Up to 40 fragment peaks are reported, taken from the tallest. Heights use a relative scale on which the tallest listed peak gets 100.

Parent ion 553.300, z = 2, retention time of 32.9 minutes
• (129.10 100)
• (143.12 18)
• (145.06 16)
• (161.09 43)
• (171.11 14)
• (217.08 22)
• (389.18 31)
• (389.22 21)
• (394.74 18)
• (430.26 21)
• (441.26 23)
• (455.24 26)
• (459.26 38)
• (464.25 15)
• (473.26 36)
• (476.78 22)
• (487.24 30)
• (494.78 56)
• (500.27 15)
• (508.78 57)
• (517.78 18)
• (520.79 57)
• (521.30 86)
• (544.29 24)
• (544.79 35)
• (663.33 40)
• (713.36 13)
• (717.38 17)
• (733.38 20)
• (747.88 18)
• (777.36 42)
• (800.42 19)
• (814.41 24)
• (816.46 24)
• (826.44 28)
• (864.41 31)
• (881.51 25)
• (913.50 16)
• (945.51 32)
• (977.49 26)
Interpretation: KLM[Oxidation]KEGLEAA [99%]
Theoretical neutral mass: 1104.5849 Da
Backbone bonds with an ion: 6 of 9
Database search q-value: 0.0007
Species: Homo sapiens
Neutral mass: 1104.585 Da
Peak annotations: [(161.09, "y(2)"), (717.38, "y(7)"), (864.41, "y(8)"), (977.49, "y(9)"), (389.22, "b(3)"), (816.46, "b(7)"), (945.51, "b(8)"), (473.26, "b(8)(2+)"), (508.78, "b(9)(2+)"), (800.42, "y(8)-CH4SO"), (913.50, "y(9)-CH4SO"), (881.51, "b(8)-CH4SO"), (464.25, "b(8)-H2O(2+)"), (500.27, "b(9)-NH3(2+)"), (521.30, "precursor-CH4SO(2+)"), (544.29, "precursor-H2O(2+)"), (544.79, "precursor-NH3(2+)")]

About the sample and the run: The sample was prepared from Homo sapiens. Conditions of this sample: extract: HLA-I bound peptides (immunoprecipitation). The analysis was done without digesting the sample with a protease. Measured on Orbitrap Fusion Lumos (HCD).